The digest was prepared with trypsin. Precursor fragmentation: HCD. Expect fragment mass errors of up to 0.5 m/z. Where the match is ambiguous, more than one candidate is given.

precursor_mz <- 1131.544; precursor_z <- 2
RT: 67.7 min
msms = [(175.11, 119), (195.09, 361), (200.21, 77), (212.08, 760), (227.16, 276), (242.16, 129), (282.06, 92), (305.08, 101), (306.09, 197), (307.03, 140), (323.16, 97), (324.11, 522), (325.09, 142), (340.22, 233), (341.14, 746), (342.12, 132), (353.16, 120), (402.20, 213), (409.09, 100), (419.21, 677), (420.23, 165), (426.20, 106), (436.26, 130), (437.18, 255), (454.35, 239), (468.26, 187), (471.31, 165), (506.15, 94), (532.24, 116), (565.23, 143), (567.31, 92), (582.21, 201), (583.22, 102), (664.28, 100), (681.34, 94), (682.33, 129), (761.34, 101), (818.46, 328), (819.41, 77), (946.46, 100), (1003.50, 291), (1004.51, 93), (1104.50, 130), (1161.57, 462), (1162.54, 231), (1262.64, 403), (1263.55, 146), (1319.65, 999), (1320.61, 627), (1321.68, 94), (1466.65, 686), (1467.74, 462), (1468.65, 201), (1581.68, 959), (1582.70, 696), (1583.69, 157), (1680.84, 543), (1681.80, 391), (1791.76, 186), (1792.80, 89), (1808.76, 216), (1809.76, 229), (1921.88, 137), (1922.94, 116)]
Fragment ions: 175.11 y1 | 419.21 y3 | 532.24 y4 | 761.34 y6 | 818.46 y7 | 946.46 y8 | 1003.50 y9 | 1104.50 y10 | 1161.57 y11 | 1262.64 y12 | 1319.65 y13 | 1466.65 y14 | 1581.68 y15 | 1680.84 y16 | 1808.76 y17 | 1921.88 y18 | 212.08 b2 | 341.14 b3 | 454.35 b4 | 582.21 b5 | 681.34 b6 | 305.08 y2-17 | 402.20 y3-17 | 1791.76 y17-17 | 195.09 b2-17 | 323.16 b3-18 | 324.11 b3-17 | 436.26 b4-18 | 437.18 b4-17 | 565.23 b5-17 | 664.28 b6-17 | 426.20 a4 | 420.23 y3+i | 583.22 b5+i | 819.41 y7+i | 1004.51 y9+i | 1162.54 y11+i | 1263.55 y12+i | 1320.61 y13+i | 1467.74 y14+i | 1582.70 y15+i | 1681.80 y16+i | 1792.80 y17-17+i | 1809.76 y17+i
Best hit: NPELQVDFGTGTGQGGD(+57.02)IPFR
Probability: 75%
Other contenders: anything else - 25%
Measured neutral mass: 2261.073 Da